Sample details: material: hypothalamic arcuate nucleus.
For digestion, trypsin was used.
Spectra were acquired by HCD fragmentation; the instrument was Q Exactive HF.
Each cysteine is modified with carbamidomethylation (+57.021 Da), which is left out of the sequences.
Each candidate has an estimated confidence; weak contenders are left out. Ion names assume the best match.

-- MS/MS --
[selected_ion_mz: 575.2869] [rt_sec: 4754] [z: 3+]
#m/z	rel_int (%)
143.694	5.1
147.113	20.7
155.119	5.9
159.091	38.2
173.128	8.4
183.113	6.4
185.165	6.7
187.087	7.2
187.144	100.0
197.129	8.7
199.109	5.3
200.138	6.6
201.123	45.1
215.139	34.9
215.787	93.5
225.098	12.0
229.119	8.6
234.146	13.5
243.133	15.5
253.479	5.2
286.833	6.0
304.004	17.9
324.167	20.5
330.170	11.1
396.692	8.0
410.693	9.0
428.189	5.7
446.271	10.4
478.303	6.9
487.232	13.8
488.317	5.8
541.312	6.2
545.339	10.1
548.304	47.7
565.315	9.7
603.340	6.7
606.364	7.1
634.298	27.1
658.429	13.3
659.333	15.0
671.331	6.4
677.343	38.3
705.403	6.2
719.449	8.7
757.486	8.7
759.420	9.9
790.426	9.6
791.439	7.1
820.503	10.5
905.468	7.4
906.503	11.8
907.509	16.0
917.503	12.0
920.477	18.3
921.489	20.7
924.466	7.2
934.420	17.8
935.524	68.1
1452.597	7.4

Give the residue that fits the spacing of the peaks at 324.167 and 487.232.
The step is 163.065; tyrosine (Y) has residue mass 163.063 and matches it.

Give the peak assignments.
y1 at 147.11 | y2 at 234.15 | y6 at 548.30 | y7 at 677.34 | y8 at 790.43 | b2 at 225.10 | b3 at 324.17 | b4 at 487.23 | b5 at 634.30 | b6++ at 410.69 | b7 at 934.42 | y7-H2O at 659.33 | y7-H2O++ at 330.17 | imm. W at 159.09

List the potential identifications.
SHVYFWNLEGGSLSK - 99%

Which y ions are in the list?
y1, y2, y6, y7 and y8.

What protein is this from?
EMAP like 2 (EML2, A0A3Q1LJU5), residues 362 to 376.

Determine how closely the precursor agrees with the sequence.
The m/z calculates to 575.2861, so the error is +1.3 ppm.

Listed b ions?
b2, b3, b4, b5, b6 and b7.